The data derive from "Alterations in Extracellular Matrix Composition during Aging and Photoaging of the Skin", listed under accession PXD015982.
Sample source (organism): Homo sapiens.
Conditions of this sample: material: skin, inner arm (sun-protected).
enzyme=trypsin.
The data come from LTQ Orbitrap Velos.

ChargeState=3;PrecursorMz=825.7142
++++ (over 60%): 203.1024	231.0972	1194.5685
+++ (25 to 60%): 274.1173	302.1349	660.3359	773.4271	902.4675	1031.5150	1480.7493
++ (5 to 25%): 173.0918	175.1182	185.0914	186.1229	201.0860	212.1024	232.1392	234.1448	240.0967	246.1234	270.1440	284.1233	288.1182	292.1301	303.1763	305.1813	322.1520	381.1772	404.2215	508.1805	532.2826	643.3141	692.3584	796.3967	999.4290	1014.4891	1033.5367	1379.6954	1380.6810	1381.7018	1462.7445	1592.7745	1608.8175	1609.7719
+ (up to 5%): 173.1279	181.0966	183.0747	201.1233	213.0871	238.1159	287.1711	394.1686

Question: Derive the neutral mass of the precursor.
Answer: The m/z less the proton mass (1.00728), all multiplied by 3, is 2474.121 Da.

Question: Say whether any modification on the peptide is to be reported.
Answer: Yes; carbamidomethylation on K10.

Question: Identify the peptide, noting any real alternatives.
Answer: TEAESWYQTK[Carbamidomethyl]YEELQQTAGR
Conf.: 90%
Also possible: none in contention

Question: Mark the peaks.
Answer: 203.10 is a2 | 231.10 is b2 | 1194.57 is y10 | 1031.52 is y9 | 660.34 is y6 | 1480.75 is y12 | 773.43 is y7 | 274.12 is SW internal | 302.13 is b3 | 902.47 is y8 | 201.09 is EA internal | 532.28 is y5 | 1379.70 is y11 | 303.18 is y3 | 796.40 is y13-NH3²⁺ | 175.12 is y1 | 232.14 is y2 | 246.12 is SW-CO internal | 643.31 is y6-NH3 | 284.12 is b3-H2O | 1608.82 is y13 | 404.22 is y4 | 292.13 is YQ internal | 1462.74 is y12-H2O | 1014.49 is y9-NH3 | 288.12 is AES internal | 173.09 is TA internal | 287.17 is TK[Carbamidomethyl] internal | 213.09 is b2-H2O | 183.07 is EA-H2O internal

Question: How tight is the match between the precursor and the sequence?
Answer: Referenced to the computed m/z of 825.7189, the error is -5.7 ppm.

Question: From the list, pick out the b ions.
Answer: b2 and b3.

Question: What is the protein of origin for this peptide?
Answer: Keratin, type II cytoskeletal 5 (KRT5, P13647), residues 355 to 374.

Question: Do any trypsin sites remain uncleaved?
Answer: None.